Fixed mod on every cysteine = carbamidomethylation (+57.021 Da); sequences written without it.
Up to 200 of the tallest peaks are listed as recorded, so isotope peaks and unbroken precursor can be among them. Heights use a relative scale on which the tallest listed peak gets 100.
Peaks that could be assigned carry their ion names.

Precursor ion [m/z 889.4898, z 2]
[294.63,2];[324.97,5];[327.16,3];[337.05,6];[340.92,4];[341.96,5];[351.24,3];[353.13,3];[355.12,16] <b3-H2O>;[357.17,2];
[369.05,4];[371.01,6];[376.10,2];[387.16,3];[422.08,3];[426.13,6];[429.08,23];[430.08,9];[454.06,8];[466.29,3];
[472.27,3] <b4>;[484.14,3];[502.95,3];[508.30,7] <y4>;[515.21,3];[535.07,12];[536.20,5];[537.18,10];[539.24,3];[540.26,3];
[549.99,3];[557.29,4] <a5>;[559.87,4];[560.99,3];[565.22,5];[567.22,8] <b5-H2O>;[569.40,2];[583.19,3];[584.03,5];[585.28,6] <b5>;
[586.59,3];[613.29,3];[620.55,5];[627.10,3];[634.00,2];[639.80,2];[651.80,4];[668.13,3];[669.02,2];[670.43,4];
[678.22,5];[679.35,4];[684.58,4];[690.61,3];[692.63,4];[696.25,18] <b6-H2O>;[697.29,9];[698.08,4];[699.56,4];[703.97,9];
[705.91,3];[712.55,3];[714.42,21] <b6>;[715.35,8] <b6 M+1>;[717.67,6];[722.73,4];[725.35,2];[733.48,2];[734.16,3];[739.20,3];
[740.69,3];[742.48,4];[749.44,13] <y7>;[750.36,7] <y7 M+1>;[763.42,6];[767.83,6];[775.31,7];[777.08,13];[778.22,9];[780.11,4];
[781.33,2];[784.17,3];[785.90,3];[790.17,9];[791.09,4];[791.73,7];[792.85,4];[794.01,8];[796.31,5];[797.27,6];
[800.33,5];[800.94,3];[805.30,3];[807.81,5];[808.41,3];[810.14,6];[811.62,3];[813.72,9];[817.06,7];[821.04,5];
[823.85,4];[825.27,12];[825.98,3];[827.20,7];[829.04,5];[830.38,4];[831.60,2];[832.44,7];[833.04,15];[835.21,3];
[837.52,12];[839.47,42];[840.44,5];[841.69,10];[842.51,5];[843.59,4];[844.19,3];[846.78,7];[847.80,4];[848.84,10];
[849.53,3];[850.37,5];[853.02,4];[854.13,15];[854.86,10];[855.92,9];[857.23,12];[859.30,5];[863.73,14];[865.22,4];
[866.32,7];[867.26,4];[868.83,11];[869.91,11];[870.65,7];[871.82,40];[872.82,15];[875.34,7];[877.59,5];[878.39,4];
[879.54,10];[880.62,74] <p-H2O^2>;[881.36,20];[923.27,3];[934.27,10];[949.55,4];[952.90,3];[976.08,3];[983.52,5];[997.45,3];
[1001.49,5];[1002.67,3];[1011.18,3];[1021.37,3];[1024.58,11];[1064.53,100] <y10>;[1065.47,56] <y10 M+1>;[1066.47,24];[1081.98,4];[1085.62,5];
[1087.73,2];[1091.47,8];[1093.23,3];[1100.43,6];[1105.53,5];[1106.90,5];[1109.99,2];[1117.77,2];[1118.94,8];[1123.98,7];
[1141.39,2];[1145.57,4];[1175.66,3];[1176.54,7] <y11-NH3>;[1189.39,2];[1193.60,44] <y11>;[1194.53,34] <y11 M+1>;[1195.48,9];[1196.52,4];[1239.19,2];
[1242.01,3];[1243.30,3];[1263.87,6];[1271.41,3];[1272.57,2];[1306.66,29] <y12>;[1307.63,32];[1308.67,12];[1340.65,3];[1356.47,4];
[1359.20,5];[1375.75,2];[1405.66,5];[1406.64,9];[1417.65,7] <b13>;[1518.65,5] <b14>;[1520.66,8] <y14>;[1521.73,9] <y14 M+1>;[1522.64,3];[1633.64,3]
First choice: EKDVIEPFAGAIFTIK
P(correct): 99%
Not ruled out: none found
Mods: none | Backbone bonds with an ion: 8 of 15 | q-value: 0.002 | Precursor neutral mass: 1776.965 Da | Residues whose order the peaks leave open: E1-K2, D3-V4, P7-A9, G10-I12, I15-K16

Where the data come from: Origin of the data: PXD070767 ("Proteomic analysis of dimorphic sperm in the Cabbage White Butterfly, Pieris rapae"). The sample originates from Pieris rapae rapae. Conditions of this sample: health: wild-caught adult male. The enzyme used for digestion was trypsin. Precursors were fragmented using CID; instrument: Orbitrap Fusion Lumos. Fragment tolerance: 0.5 m/z.